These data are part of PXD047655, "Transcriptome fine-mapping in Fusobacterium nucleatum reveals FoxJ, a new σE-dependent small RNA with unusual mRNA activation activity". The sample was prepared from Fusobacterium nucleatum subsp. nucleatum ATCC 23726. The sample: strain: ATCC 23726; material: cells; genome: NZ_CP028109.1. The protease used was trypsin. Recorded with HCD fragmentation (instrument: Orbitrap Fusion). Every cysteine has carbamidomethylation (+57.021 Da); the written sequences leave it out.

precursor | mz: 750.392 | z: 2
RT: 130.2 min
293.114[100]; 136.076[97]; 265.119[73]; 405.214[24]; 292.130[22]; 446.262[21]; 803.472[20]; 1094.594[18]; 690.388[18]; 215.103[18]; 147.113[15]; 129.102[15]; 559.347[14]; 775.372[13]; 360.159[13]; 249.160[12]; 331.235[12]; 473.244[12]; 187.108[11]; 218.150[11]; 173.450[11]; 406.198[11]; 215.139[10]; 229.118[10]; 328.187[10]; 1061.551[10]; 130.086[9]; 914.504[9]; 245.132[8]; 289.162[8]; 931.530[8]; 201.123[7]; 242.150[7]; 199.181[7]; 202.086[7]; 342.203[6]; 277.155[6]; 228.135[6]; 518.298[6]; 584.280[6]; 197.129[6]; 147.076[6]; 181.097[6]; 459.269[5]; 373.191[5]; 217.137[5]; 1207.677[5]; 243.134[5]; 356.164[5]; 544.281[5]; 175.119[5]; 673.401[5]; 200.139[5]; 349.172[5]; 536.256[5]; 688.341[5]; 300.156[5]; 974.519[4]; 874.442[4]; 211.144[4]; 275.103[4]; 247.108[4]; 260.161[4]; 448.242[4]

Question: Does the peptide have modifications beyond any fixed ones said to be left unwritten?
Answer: Nope.

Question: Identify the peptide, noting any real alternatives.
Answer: YEIYQLMIDLAK
Estimated probability: 99%

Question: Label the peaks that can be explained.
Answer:
293.114 → b2
136.076 → Imm-Y
265.119 → a2
405.214 → internal-IYQ
292.130 → internal-YQ
446.262 → y4
803.472 → y7
1094.594 → y9
690.388 → y6
147.113 → y1
129.102 → y1-H2O
559.347 → y5
360.159 → internal-MID
249.160 → internal-IY-CO
331.235 → y3
473.244 → internal-LMID
218.150 → y2
406.198 → b3
215.139 → internal-EI-CO
229.118 → internal-ID
130.086 → y1-NH3
914.504 → y8-NH3
245.132 → internal-LM
931.530 → y8
201.123 → y2-NH3
242.150 → internal-QL
342.203 → internal-IDL
277.155 → internal-IY
518.298 → internal-IYQL
373.191 → internal-QLM
217.137 → internal-LM-CO
1207.677 → y10
243.134 → internal-EI
200.139 → y2-H2O
536.256 → internal-YQLM
300.156 → internal-DLA
275.103 → b2-H2O

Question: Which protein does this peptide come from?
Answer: Galactose/methyl galactoside import ATP-binding protein MglA (mglA, Q8REE1), residues 437 to 448.

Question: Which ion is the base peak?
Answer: m/z 293.114, ion b2, the first 2 residues (YE), charge 1+.

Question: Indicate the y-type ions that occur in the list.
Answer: y1, y2, y3, y4, y5, y6, y7, y8, y9 and y10.